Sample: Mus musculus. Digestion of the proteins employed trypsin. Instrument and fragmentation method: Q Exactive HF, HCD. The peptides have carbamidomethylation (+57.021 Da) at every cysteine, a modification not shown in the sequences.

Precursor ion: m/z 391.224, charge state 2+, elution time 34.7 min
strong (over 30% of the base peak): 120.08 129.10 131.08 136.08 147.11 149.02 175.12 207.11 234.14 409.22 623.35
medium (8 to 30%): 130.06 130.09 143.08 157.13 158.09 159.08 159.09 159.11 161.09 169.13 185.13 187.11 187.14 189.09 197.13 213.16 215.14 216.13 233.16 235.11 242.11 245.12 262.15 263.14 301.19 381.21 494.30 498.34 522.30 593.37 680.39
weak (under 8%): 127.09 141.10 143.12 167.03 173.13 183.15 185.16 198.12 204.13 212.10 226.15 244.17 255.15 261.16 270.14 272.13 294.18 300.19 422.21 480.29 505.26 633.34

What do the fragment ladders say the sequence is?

At charge 2+, a precursor m/z of 391.224 gives a neutral mass of 780.433 Da.

Stepping through the y ions from the C-terminus, beginning from water plus a proton (19.018):
y1 147.11: +128.09 = K
y2 234.14: +87.03 = S
y3 381.21: +147.07 = F
y4 494.30: +113.09 = L/I
y5 593.37: +99.07 = V
End of the y ladder to MH+: 188.07 = a gap that may be G + M, or S + T (this step gives no order)

Reading, N- to C-terminus: [188.07]VLFSK (unresolved stretches are given as masses). L is written for L/I.

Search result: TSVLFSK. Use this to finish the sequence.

- TS: calculated 188.080, observed 188.07
Whole peptide: calculated 780.438 Da, measured 780.433.

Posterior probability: 0.99
Fragment assignments: [(120.08, "immonium F"), (129.10, "y1-H2O"), (130.09, "y1-NH3"), (147.11, "y1"), (161.09, "a2"), (189.09, "b2"), (216.13, "y2-H2O"), (234.14, "y2"), (270.14, "b3-H2O"), (300.19, "internal SVL"), (381.21, "y3"), (494.30, "y4"), (593.37, "y5")]